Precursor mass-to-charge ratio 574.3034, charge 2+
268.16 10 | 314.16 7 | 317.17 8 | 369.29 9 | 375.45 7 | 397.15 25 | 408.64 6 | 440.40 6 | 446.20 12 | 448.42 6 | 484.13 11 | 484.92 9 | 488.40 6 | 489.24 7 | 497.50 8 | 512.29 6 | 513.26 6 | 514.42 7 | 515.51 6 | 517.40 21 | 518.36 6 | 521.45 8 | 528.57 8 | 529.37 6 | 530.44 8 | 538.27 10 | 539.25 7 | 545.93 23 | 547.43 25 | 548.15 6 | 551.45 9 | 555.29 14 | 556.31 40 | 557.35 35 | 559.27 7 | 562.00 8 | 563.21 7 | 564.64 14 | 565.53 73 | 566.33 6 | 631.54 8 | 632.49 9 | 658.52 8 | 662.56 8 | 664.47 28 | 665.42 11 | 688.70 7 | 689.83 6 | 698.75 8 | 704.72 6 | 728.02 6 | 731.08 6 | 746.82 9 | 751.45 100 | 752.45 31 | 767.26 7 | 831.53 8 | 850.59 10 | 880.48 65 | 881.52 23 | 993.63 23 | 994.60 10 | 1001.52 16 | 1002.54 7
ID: GPLESFAEGLK, probability 99%
Modifications: none; Calculated mass: 1146.5921 Da; Cleavages seen: 9 of 10; Order not fixed by the main ion series: G9-L10
Assignments:
268.16 10 [b3] | 314.16 7 [none] | 317.17 8 [y3] | 369.29 9 [a4] | 375.45 7 [none] | 397.15 25 [b4] | 408.64 6 [none] | 440.40 6 [none] | 446.20 12 [y4] | 448.42 6 [none] | 484.13 11 [b5] | 484.92 9 [none] | 488.40 6 [none] | 489.24 7 [none] | 497.50 8 [none] | 512.29 6 [none] | 513.26 6 [none] | 514.42 7 [none] | 515.51 6 [none] | 517.40 21 [y5] | 518.36 6 [y5 iso1] | 521.45 8 [none] | 528.57 8 [none] | 529.37 6 [none] | 530.44 8 [none] | 538.27 10 [none] | 539.25 7 [none] | 545.93 23 [y10++] | 547.43 25 [none] | 548.15 6 [none] | 551.45 9 [none] | 555.29 14 [none] | 556.31 40 [none] | 557.35 35 [none] | 559.27 7 [none] | 562.00 8 [none] | 563.21 7 [none] | 564.64 14 [none] | 565.53 73 [precursor-H2O++] | 566.33 6 [none] | 631.54 8 [b6] | 632.49 9 [none] | 658.52 8 [none] | 662.56 8 [none] | 664.47 28 [y6] | 665.42 11 [y6 iso1] | 688.70 7 [none] | 689.83 6 [none] | 698.75 8 [none] | 704.72 6 [none] | 728.02 6 [none] | 731.08 6 [none] | 746.82 9 [none] | 751.45 100 [y7] | 752.45 31 [y7 iso1] | 767.26 7 [none] | 831.53 8 [b8] | 850.59 10 [none] | 880.48 65 [y8] | 881.52 23 [y8 iso1] | 993.63 23 [y9] | 994.60 10 [y9 iso1] | 1001.52 16 [b10] | 1002.54 7 [b10 iso1]

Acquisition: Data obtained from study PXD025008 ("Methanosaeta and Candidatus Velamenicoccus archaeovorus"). Differential ultracentrifugation (10 000 S and 100 S), protein extraction, SDS-PAGE with 10 slices per lane, in-gel trypsin digestion, C18 ZipTip cleanup, Easy-nLC II nano-HPLC with LTQ Orbitrap Velos MS/MS. Experimental condition: run type: fraction series; organism: Methanosaeta and Candidatus Velamenicoccus archaeovorus (enrichment culture); material: cells; medium: methanogenic medium with limonene as carbon source; fraction: gel slice 01. enzyme=trypsin. For these measurements the instrument was LTQ Orbitrap Velos and fragmentation was done by CID. MS2 resolution: low (0.5 m/z tolerance).